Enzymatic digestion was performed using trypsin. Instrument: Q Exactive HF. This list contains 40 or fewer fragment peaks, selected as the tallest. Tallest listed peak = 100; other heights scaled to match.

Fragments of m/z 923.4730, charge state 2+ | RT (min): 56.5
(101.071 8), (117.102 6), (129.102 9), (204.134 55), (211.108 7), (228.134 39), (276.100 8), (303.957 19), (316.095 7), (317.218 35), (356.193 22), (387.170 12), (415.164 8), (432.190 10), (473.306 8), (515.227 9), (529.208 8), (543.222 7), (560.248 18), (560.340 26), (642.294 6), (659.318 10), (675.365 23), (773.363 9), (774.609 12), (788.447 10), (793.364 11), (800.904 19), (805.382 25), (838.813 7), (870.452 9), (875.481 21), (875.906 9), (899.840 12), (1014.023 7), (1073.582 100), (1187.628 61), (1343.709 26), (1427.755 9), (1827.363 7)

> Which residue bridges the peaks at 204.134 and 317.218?
The spacing of 113.084 matches leucine or isoleucine (L/I), whose residue mass is 113.084.

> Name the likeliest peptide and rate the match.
{"VQQM(ox)GVNPTSIDSGVIGK": "99%"}

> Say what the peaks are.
{"101.07": "immonium Q", "129.10": "y_1-H2O", "204.13": "y_2", "211.11": "b_2-NH3", "228.13": "b_2", "276.10": "int QM(ox)", "317.22": "y_3", "356.19": "b_3", "432.19": "int QM(ox)GV", "473.31": "y_5", "543.22": "b_5-NH3", "560.25": "b_5", "560.34": "y_6", "642.29": "b_6-NH3", "659.32": "b_6", "675.37": "y_7", "773.36": "b_7", "788.45": "y_8", "800.90": "y_16-H2O++", "875.48": "y_9", "1073.58": "y_11", "1187.63": "y_12", "1343.71": "y_14"}

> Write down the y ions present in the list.
y2, y3, y5, y6, y7, y8, y9, y11, y12 and y14.

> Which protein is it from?
Aprataxin (Aptx, Q7TQC5), residues 64 to 81.